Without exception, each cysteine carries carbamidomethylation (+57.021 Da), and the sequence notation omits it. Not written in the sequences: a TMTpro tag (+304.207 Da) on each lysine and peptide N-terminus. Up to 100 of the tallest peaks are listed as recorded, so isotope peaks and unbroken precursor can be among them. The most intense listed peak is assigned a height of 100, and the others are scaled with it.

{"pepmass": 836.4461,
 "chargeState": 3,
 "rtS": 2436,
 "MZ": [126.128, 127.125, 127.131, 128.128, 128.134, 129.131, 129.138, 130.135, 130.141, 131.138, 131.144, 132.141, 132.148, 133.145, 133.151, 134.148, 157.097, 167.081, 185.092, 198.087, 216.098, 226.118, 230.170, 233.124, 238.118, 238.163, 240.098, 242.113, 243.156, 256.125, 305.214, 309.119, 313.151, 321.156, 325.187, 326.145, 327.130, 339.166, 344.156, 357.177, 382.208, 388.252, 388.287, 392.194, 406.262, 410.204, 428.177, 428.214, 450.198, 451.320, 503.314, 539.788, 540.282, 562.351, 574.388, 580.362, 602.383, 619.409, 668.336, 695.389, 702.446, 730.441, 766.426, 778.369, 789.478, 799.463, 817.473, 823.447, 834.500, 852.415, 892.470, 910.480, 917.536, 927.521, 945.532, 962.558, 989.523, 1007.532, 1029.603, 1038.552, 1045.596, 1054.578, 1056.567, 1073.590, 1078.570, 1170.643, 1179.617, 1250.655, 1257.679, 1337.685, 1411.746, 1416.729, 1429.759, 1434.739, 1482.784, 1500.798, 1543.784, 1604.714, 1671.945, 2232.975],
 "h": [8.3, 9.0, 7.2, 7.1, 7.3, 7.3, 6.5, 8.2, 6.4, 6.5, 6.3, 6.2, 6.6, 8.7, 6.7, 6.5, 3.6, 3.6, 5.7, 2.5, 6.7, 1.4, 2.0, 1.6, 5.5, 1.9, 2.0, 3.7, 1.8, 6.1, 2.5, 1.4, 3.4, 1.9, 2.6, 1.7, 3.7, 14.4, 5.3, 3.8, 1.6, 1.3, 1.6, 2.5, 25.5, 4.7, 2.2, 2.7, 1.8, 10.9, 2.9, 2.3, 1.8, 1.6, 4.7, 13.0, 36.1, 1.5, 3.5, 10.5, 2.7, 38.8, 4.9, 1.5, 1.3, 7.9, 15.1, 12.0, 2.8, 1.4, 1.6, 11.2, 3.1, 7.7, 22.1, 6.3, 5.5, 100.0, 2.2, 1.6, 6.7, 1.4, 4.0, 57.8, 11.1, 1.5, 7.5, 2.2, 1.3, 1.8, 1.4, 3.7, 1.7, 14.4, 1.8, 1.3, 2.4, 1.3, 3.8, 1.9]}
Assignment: TPVQSQQPSATAPSGADEK (very strong)
Modified residues: only the fixed ones
Formula: C94[13C]14H177N25[15N]4O38
Matched intensity: 88%
Backbone bonds with an ion: 18 of 18
Protein match: 26S proteasome non-ATPase regulatory subunit 2 (Psmd2, Q4FZT9)
Location: 9-27
Residues the ladder does not order: none
Fragment annotation: y(1)+ = 451.320, y(2)+ = 580.362, y(3)+ = 695.389, y(4)+ = 766.426, y(5)+ = 823.447, y(6)+ = 910.480, y(7)+ = 1007.532, y(8)+ = 1078.570, y(8)++ = 539.788, y(9)+ = 1179.617, y(10)+ = 1250.655, y(11)+ = 1337.685, y(12)+ = 1434.739, b(1)+ = 406.262, b(2)+ = 503.314, b(3)+ = 602.383, b(4)+ = 730.441, b(5)+ = 817.473, b(6)+ = 945.532, b(7)+ = 1073.590, b(8)+ = 1170.643, b(9)+ = 1257.679, b(11)+ = 1429.759, b(12)+ = 1500.798, y(2)-H2O+ = 562.351, y(6)-H2O+ = 892.470, y(7)-H2O+ = 989.523, y(12)-H2O+ = 1416.729, b(5)-H2O+ = 799.463, b(6)-H2O+ = 927.521, b(7)-NH3+ = 1056.567, b(11)-H2O+ = 1411.746, b(12)-H2O+ = 1482.784, a(3)+ = 574.388, a(4)+ = 702.446, a(5)+ = 789.478, a(6)+ = 917.536, a(7)+ = 1045.596, PS-CO internal = 157.097, PS-H2O internal = 167.081, PS internal = 185.092, QS-H2O internal = 198.087, QS internal = 216.098, QP internal = 226.118, PSG internal = 242.113, QPS internal = 313.151, PVQ internal = 325.187, QSQ-H2O internal = 326.145, QSQ internal = 344.156, PSAT internal = 357.177, PSGAD internal = 428.177, PSATA internal = 428.214, PVQSQQ internal = 668.336, cleaved tag = 305.214, reporter = 126.128, reporter = 127.125, reporter = 127.131, reporter = 128.128, reporter = 128.134, reporter = 129.131, reporter = 129.138, reporter = 130.135, reporter = 130.141, reporter = 131.138, reporter = 131.144, reporter = 132.141, reporter = 132.148, reporter = 133.145, reporter = 133.151, reporter = 134.148

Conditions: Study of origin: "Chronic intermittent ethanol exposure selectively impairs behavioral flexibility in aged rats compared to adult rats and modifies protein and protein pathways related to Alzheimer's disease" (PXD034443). The specimen is from Rattus norvegicus. The sample: material: hippocampus; time: young adult (8 weeks old at start); tmt mix: ethanol gavage and water gavage rats; fraction: 18. Digestion enzyme: trypsin. The mass spectrometer was Q Exactive HF.